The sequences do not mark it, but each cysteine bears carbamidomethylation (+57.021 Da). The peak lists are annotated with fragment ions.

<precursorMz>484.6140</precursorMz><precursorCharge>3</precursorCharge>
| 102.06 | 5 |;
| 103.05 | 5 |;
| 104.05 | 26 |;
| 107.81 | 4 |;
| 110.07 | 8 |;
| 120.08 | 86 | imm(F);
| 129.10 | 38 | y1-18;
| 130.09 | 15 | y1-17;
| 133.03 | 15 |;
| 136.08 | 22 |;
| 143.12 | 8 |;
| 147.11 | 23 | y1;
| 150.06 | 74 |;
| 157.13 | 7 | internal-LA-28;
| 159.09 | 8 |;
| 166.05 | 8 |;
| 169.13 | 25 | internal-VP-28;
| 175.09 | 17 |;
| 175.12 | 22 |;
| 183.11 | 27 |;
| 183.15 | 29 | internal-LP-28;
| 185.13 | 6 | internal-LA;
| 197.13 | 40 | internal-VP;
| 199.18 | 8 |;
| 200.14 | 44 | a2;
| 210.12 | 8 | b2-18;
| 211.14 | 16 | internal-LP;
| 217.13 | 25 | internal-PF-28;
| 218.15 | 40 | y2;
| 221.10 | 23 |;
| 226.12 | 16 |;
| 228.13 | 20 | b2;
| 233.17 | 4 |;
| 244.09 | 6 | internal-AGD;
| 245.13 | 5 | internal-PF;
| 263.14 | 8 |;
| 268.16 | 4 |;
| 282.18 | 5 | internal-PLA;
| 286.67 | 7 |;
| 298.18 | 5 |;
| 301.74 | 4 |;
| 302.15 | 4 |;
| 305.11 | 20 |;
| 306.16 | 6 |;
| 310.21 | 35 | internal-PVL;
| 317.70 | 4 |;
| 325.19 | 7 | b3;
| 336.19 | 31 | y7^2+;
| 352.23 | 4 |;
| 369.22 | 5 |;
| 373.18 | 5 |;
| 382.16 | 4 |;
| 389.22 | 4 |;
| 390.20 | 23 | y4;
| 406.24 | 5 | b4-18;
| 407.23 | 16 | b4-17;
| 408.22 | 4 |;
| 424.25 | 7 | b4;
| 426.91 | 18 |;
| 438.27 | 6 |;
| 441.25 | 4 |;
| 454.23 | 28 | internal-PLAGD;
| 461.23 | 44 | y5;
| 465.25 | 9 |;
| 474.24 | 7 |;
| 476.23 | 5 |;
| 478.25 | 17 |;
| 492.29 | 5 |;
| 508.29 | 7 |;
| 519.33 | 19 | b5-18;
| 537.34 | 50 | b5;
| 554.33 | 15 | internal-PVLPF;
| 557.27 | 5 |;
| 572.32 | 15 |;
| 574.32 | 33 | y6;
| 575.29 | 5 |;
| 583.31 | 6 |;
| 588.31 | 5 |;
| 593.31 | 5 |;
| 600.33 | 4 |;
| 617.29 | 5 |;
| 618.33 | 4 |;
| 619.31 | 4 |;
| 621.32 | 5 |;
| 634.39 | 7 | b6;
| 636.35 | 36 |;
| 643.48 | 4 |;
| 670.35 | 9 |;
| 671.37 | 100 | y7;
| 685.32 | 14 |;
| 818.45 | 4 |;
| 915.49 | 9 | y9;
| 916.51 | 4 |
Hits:
- QVPVLPFPLAGDAK (almost certain)
Mods: none
Calculated mass: 1450.8184 Da
Share of listed intensity explained: 59%
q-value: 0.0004
Observed mass: 1450.820 Da

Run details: Taxon: Psylliodes chrysocephalus. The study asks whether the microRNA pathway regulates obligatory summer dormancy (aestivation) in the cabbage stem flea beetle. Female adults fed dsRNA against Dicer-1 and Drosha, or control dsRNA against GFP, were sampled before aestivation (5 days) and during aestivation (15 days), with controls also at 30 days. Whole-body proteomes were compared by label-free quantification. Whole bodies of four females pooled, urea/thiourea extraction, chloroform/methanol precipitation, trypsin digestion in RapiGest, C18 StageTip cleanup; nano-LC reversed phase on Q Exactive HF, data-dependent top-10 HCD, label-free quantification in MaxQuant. Sample conditions: material: whole body, adult females (pool of 4). The protease here was trypsin. Fragmentation = HCD.